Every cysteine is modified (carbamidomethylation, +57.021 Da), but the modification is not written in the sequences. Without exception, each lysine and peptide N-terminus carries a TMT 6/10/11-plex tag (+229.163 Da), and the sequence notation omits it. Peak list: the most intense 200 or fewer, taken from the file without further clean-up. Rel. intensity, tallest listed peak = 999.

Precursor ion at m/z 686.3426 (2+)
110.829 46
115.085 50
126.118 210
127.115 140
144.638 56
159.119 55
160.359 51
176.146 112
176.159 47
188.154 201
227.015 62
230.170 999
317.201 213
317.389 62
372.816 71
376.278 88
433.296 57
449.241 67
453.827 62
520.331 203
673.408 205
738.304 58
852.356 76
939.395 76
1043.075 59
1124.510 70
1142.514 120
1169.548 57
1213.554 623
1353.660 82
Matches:
* SCTCNSGK	99%
PTMs: only the fixed ones; Molecular formula: C48[13C]8H96N14[15N]2O19S2; Calculated mass: 1370.6688 Da; Intensity explained: 48%; Bonds covered: 5 of 7; Source protein: Platelet-derived growth factor D (PDGFD, Q9GZP0); Species: Homo sapiens; Measured neutral mass: 1370.671 Da
Peak labels: 126.118 [reporter], 230.170 [tag ion], 317.201 [b(1)], 376.278 [y(1)], 433.296 [y(2)], 449.241 [a(2)], 520.331 [y(3)], 738.304 [b(4)], 852.356 [b(5)], 939.395 [b(6)]

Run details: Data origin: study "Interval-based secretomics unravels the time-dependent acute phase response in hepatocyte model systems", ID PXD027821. Material from Homo sapiens was analysed. The sample: material: secretome (cell culture supernatant). The proteins had been digested by trypsin. Instrument = Q Exactive.